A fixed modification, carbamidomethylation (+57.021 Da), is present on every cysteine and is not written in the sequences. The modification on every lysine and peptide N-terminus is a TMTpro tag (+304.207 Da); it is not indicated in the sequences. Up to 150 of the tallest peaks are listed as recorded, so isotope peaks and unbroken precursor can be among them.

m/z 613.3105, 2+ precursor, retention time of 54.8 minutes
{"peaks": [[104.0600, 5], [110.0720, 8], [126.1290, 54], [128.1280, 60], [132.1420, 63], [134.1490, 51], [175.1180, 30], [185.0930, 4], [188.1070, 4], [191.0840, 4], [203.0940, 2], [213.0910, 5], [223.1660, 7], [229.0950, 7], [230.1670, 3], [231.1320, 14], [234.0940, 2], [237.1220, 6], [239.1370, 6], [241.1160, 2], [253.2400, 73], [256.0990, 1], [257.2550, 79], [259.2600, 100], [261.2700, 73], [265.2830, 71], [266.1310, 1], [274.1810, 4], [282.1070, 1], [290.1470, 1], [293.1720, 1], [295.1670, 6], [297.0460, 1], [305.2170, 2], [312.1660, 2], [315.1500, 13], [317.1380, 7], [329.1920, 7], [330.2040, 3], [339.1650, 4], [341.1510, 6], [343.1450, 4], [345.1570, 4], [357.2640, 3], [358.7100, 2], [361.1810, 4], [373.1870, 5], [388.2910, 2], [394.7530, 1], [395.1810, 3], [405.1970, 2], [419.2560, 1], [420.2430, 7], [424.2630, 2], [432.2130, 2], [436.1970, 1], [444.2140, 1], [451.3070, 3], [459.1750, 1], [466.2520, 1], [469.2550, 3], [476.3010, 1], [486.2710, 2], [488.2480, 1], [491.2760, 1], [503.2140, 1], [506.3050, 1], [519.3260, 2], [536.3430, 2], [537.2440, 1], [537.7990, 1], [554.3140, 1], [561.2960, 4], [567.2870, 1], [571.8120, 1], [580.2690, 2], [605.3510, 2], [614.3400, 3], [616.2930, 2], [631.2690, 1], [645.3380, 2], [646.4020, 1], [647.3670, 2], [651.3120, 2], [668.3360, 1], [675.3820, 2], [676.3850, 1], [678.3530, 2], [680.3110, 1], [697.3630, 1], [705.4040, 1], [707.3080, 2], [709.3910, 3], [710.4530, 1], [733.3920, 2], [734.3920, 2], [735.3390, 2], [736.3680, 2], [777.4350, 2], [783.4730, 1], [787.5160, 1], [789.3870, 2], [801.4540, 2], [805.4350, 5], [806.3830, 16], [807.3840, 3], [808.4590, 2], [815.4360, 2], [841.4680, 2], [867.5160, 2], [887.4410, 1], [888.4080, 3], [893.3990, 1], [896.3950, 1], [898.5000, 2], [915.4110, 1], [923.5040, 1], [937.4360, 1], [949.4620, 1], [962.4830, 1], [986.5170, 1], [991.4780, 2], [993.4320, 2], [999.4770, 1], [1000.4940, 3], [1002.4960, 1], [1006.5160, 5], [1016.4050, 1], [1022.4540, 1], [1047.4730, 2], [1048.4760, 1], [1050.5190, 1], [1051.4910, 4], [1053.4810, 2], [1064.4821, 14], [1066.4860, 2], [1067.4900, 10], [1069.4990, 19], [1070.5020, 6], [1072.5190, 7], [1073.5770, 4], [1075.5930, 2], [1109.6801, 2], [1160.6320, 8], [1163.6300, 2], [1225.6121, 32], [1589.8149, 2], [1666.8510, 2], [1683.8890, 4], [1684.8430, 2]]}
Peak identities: 175.1180 = y1; 290.1470 = y2; 707.3080 = y6; 806.3830 = y7; 420.2430 = b1; 647.3670 = b3; 734.3920 = b4; 805.4350 = b5; 1051.4910 = b7; 345.1570 = y6-H2O++; 395.1810 = y7-NH3++; 777.4350 = a5; 1225.6121 = prec; 126.1290 = tag reporter; 128.1280 = tag reporter; 132.1420 = tag reporter; 134.1490 = tag reporter; 807.3840 = y7 isotope
Putative IDs:
#1 DVQSAMDR (probable, 90%)
Mods: only the fixed ones | Formula: C43[13C]7H85N13[15N]2O18S | Precursor error: -2.3 ppm | Bond coverage: 7 of 7 | Neutral mass: 1224.606 Da | Residues whose order the peaks leave open: none

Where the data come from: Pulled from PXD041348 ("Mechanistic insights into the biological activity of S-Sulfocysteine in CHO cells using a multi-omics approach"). Sample source (organism): Cricetulus griseus. Protein cleavage by trypsin. Mass spectrometer: timsTOF Pro.